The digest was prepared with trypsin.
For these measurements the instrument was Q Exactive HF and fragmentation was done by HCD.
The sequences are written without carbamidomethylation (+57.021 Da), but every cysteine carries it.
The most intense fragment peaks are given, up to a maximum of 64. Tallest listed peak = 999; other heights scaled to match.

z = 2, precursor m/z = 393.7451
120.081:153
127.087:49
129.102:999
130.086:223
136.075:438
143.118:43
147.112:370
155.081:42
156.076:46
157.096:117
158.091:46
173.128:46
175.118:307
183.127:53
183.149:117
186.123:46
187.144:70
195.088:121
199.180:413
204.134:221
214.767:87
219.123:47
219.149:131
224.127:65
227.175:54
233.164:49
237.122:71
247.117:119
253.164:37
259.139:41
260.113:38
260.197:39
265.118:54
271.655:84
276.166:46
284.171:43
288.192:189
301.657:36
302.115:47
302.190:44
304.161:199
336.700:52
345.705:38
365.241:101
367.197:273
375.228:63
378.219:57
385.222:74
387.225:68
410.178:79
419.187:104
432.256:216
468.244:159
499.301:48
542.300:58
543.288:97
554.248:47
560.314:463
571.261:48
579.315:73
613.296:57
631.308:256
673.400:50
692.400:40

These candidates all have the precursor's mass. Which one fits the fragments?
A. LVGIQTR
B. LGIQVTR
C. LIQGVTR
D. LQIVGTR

The answer is C, LIQGVTR. Tally of matched b and y ions: 3 for A, 4 for B, 6 for C and 4 for D.

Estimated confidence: 99%
Annotated peaks:
m/z 158.091: y1-NH3
m/z 175.118: y1
m/z 199.180: a2
m/z 227.175: b2
m/z 259.139: y2-NH3
m/z 271.655: y5-H2O^2
m/z 276.166: y2
m/z 432.256: y4
m/z 542.300: y5-H2O
m/z 543.288: y5-NH3
m/z 560.314: y5
m/z 673.400: y6